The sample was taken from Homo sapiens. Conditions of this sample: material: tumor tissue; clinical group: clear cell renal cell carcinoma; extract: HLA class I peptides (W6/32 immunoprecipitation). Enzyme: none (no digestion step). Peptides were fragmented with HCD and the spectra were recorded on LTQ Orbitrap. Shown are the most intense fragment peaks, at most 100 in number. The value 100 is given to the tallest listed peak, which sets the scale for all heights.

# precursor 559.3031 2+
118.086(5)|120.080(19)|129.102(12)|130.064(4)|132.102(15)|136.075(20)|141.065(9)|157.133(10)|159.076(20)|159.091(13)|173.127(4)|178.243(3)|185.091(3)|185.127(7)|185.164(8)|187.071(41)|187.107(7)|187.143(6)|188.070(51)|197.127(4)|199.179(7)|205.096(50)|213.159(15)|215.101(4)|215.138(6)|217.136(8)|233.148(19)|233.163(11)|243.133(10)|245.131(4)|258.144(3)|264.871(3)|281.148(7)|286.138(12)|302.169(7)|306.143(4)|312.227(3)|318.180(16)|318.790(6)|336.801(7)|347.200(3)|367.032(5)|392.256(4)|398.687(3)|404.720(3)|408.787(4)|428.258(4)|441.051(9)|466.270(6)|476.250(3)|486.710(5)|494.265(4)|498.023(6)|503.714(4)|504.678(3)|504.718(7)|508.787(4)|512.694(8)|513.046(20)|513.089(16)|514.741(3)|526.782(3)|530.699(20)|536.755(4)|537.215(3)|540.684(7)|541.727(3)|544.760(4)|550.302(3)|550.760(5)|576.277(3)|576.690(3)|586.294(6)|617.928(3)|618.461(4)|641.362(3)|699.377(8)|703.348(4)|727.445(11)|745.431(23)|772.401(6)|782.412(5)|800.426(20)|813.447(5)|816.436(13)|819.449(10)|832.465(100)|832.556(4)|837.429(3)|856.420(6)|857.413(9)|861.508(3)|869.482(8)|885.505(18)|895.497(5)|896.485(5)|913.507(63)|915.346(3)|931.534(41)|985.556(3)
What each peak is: 205.096 y(1); 318.180 y(2); 745.431 y(6); 832.465 y(7); 931.534 y(8); 466.270 y(8)++; 187.071 b(2); 286.138 b(3); 586.294 b(6); 699.377 b(7); 800.426 b(8); 913.507 b(9); 782.412 b(8)-H2O; 895.497 b(9)-H2O; 896.485 b(9)-NH3; 159.076 a(2); 258.144 a(3); 550.302 precursor-H2O++; 187.107 int(VS); 187.143 int(IT-CO); 197.127 int(IT-H2O); 215.138 int(IT); 428.258 int(GRIT); 159.091 Imm-W
Candidate sequences:
  GEVSGRITLW: 99%
Modifications: none | Chemical formula: C50H80N14O15 | Precursor mass error: -1.0 ppm | Share of listed intensity explained: 45% | Bonds covered: 7 of 9 | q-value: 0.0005 | Protein match: WD repeat-containing protein 72 (WDR72, Q3MJ13) | Taxon: Homo sapiens | Order not shown by the fragments: G1-E2, G5-R6